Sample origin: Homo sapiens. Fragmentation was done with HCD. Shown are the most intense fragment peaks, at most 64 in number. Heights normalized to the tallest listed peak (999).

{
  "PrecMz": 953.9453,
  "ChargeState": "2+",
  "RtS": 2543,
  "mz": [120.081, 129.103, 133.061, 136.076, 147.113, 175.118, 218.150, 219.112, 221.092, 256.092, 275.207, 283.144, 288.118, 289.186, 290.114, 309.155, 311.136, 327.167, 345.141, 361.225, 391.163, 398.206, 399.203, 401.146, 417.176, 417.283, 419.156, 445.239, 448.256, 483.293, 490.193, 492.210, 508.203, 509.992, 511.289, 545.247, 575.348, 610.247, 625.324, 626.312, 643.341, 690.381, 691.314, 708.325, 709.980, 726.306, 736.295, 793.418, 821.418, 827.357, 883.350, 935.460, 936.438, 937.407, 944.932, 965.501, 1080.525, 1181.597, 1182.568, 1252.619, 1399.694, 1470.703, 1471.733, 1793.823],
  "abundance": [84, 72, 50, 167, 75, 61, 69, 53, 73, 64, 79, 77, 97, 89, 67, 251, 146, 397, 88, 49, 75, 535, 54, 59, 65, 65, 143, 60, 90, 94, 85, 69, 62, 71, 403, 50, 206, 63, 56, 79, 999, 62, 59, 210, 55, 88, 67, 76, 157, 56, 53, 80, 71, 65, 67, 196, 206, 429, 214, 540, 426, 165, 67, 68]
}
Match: YGSEAFATDFQDSAAAKK
Estimated confidence: very high, 99%
Not ruled out: -
Modifications: none
Molecular formula: C84H123N21O30
Theoretical neutral mass: 1905.8745 Da
Error: +0.8 ppm
Cleavages seen: 12 of 17
Source protein: Alpha-1-antichymotrypsin (SERPINA3, P01011)
Residues: 161-178
What each peak is: 1252.619 = y12, 1181.597 = y11, 1399.694 = y13, 575.348 = y6, 1080.525 = y10, 965.501 = y9, 136.076 = imm Y, 1470.703 = y14, 419.156 = b4-H2O, 288.118 = internal SEA, 726.306 = b7, 345.141 = internal GSEA, 490.193 = b5-H2O, 120.081 = imm F, 275.207 = y2, 391.163 = internal DFQ, 147.113 = y1, 221.092 = b2, 129.103 = y1-H2O, 492.210 = internal TDFQ, 944.932 = precursor-H2O 2+, 290.114 = b3-H2O, 417.283 = y4, 690.381 = y7, 508.203 = b5, 827.357 = b8